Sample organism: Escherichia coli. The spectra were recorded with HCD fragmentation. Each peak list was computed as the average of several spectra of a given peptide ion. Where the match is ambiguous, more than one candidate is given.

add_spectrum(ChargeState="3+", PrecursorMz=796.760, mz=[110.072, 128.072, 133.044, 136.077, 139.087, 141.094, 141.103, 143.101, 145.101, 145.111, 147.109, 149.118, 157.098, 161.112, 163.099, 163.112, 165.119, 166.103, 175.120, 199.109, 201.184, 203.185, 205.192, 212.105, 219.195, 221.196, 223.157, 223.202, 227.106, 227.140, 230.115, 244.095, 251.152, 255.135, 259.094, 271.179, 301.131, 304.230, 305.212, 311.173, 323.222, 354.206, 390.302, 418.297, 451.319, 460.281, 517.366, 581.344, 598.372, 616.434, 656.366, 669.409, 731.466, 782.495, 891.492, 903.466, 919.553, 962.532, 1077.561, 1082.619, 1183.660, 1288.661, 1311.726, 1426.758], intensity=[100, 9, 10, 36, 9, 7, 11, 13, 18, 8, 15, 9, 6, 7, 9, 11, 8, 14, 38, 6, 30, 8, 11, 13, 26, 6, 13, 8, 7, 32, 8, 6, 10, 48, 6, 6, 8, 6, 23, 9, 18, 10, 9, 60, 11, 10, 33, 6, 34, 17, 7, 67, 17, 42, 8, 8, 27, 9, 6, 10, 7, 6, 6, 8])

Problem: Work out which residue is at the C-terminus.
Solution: Arginine, i.e. R.

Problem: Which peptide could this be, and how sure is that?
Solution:
- (itraq8)-IVVDC(cam)AN(deam)GATYHIAPNVLR: 0.99

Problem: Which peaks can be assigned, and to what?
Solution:
* 110.072 = imm. H
* 133.044 = imm. C(cam)
* 136.077 = imm. Y
* 175.120 = y1
* 212.105 = internal PN
* 223.157 = internal HI-CO
* 230.115 = internal GAT
* 244.095 = internal AN(deam)G
* 251.152 = internal HI
* 271.179 = y2-NH3
* 301.131 = internal YH
* 305.212 = whole tag
* 311.173 = internal PNV
* 390.302 = a1
* 418.297 = b1
* 460.281 = y8++
* 517.366 = b2
* 581.344 = y5-NH3
* 598.372 = y5
* 616.434 = b3
* 656.366 = y12++
* 669.409 = y6
* 731.466 = b4
* 782.495 = y7
* 891.492 = b5
* 919.553 = y8
* 962.532 = b6
* 1077.561 = b7
* 1082.619 = y9
* 1183.660 = y10
* 1288.661 = b10-H2O
* 1311.726 = y12
* 1426.758 = y13

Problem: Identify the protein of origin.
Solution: Phosphoglucosamine mutase (glmM, P31120), residues 177 to 195.